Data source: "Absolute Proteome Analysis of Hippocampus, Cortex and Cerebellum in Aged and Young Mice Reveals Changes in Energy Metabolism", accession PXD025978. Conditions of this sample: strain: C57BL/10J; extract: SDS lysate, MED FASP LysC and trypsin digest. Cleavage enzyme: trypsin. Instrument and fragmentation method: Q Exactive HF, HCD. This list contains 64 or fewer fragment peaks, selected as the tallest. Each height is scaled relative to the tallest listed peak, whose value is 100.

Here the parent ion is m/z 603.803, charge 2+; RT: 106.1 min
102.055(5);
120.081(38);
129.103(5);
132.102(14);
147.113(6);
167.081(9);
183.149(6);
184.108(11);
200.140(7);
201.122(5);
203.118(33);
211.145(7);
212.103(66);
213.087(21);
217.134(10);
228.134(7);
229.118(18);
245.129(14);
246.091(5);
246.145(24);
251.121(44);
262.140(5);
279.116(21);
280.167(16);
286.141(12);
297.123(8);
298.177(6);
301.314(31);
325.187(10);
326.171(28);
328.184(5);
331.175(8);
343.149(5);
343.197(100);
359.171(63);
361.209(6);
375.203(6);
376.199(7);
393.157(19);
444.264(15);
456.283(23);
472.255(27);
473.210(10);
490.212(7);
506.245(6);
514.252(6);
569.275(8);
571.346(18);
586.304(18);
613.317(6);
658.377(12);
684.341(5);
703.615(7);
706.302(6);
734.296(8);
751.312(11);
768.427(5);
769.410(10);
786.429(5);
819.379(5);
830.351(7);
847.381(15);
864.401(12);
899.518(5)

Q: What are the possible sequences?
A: FMNPFNLPNL
Reliability: 99%

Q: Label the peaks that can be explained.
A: 343.20 y3; 359.17 internal-NPF; 251.12 a2; 120.08 immonium F; 326.17 y3-17; 472.26 internal-PFNL; 246.15 y2; 456.28 y4; 279.12 b2; 393.16 b3; 229.12 y2-17; 847.38 b7-17; 132.10 y1; 864.40 b7; 325.19 y3-18; 734.30 b6-17; 490.21 b4; 228.13 y2-18; 375.20 internal-FNL

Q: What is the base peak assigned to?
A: The peak at m/z 343.197 comes from y3, that is, the last 3 residues (PNL), charge 1+.